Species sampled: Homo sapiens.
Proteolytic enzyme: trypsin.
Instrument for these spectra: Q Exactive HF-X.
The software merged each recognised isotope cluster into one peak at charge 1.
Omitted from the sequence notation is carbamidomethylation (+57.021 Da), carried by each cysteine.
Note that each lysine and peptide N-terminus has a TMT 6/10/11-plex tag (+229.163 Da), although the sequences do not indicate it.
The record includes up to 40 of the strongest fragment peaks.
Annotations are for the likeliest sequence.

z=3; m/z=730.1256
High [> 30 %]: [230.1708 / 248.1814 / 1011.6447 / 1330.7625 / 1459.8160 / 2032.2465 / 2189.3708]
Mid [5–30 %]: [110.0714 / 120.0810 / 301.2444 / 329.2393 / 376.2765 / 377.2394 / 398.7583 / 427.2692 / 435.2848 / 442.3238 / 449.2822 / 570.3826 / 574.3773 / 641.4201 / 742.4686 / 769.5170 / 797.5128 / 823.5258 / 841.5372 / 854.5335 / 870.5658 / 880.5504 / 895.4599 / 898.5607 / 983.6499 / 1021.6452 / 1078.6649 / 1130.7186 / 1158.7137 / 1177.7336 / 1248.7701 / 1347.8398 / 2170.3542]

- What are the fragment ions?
  230.17 = cleaved tag | 301.24 = a1 | 329.24 = b1 | 376.28 = y1 | 442.32 = b2 | 570.38 = b3 | 641.42 = b4 | 742.47 = b5 | 823.53 = b6-H2O | 841.54 = b6 | 983.65 = a8 | 1011.64 = b8 | 1021.65 = y6 | 1078.66 = y7 | 1177.73 = y8 | 1248.77 = y9 | 1347.84 = y10

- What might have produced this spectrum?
  VLQATVVAVGSGSKGK - 0.99

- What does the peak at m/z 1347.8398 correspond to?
  m/z 1347.8398 is labelled y10, which refers to the last 10 residues (VAVGSGSKGK), charge 1+.

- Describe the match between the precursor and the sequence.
  Computed m/z 730.1259, giving -0.4 ppm error.

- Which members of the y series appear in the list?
  y1, y6, y7, y8, y9 and y10.

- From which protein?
  10 kDa heat shock protein, mitochondrial (HSPE1, P61604), residues 41 to 56.